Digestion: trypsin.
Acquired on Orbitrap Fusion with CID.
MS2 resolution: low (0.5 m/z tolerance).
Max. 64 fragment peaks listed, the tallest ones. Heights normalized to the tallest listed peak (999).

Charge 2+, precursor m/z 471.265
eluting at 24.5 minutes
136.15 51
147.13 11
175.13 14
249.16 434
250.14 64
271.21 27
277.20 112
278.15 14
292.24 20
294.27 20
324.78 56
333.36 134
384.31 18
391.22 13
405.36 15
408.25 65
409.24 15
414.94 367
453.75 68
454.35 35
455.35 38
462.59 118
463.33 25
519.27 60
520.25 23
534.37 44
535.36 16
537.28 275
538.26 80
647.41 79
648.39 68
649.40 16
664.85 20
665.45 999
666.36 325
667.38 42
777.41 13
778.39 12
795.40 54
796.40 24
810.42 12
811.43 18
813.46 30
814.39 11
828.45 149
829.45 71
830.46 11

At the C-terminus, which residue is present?
Lysine (K).

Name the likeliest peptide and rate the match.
{"LYKENFK": 0.99}

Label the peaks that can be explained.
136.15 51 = immonium Y
147.13 11 = y1
175.13 14 = ?
249.16 434 = a2
250.14 64 = ?
271.21 27 = ?
277.20 112 = b2
278.15 14 = ?
292.24 20 = ?
294.27 20 = ?
324.78 56 = ?
333.36 134 = y5^2+
384.31 18 = ?
391.22 13 = ?
405.36 15 = ?
408.25 65 = y3
409.24 15 = y3 M+1
414.94 367 = y6^2+
453.75 68 = ?
454.35 35 = ?
455.35 38 = ?
462.59 118 = precursor-18^2+
463.33 25 = ?
519.27 60 = y4-18
520.25 23 = ?
534.37 44 = b4
535.36 16 = b4 M+1
537.28 275 = y4
538.26 80 = y4 M+1
647.41 79 = y5-18
648.39 68 = ?
649.40 16 = ?
664.85 20 = ?
665.45 999 = y5
666.36 325 = y5 M+1
667.38 42 = ?
777.41 13 = ?
778.39 12 = ?
795.40 54 = b6
796.40 24 = b6 M+1
810.42 12 = ?
811.43 18 = ?
813.46 30 = ?
814.39 11 = ?
828.45 149 = y6
829.45 71 = y6 M+1
830.46 11 = ?

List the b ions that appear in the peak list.
b2, b4 and b6.

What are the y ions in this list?
y1, y3, y4, y5 and y6.

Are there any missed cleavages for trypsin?
1 found, after K3.